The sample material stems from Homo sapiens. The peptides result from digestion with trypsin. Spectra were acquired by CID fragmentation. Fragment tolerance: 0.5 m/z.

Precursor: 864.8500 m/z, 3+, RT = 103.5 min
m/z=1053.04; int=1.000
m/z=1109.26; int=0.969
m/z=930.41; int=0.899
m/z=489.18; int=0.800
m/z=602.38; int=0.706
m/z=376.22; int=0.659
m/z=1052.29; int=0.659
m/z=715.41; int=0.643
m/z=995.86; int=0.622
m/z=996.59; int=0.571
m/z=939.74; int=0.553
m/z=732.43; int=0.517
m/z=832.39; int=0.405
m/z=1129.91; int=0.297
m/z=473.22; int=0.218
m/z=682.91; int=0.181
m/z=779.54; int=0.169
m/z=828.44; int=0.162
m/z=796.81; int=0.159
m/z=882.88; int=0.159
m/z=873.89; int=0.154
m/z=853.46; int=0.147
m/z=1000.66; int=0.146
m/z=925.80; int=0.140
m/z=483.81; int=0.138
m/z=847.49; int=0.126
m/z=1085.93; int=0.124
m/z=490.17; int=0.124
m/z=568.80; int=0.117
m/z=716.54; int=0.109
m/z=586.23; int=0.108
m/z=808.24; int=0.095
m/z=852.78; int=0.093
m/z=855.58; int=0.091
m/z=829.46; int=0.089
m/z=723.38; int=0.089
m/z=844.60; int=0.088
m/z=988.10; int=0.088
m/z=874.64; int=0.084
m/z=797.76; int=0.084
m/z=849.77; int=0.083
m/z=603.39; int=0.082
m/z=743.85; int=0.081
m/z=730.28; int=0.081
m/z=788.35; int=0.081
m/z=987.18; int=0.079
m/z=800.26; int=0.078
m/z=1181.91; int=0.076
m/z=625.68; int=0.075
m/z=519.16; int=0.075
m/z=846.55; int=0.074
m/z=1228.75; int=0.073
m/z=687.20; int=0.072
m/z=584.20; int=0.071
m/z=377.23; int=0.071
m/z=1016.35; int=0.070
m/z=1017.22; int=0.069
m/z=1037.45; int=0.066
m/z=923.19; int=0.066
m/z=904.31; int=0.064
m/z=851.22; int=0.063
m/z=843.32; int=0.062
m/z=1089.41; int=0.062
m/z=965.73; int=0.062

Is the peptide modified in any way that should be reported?
Yes, a TMT 6/10/11-plex tag on the N-terminus and a TMT 6/10/11-plex tag on K20.

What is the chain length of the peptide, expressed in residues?
Residue count: 20.

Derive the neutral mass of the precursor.
(m/z − 1.00728) × 3 = 2591.528 Da.

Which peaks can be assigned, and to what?
y1 at 376.22, y2 at 489.18, y3 at 602.38, y4 at 715.41, y5 at 828.44, y7 at 1000.66, y9 at 1228.75, y14++ at 849.77, b7++ at 483.81, b8 at 1037.45, b8++ at 519.16, b9++ at 568.80, b10++ at 625.68, b11++ at 682.91, b12++ at 732.43, b13++ at 796.81, b14++ at 832.39, b15++ at 882.88, b16++ at 939.74, b17++ at 995.86, b18++ at 1053.04, b19++ at 1109.26, b12-H2O++ at 723.38, b15-H2O++ at 873.89, b16-H2O++ at 930.41, b17-H2O++ at 987.18, a3 at 473.22, y8 or y19-H2O++ at 1129.91, y1 13C at 377.23, y2 13C at 490.17, y3 13C at 603.39, y4 13C at 716.54, y5 13C at 829.46

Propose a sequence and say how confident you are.
[TMT6plex]-SALHWAAAVNNVEATLLLLK[TMT6plex]
P(correct): 99%

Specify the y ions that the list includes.
y1, y2, y3, y4, y5, y7, y9 and y14.

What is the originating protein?
Neurogenic locus notch homolog protein 2 (NOTCH2, Q04721), residues 1979 to 1998.

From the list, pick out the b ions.
b7, b8, b9, b10, b11, b12, b13, b14, b15, b16, b17, b18 and b19.

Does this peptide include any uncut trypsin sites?
No site was missed.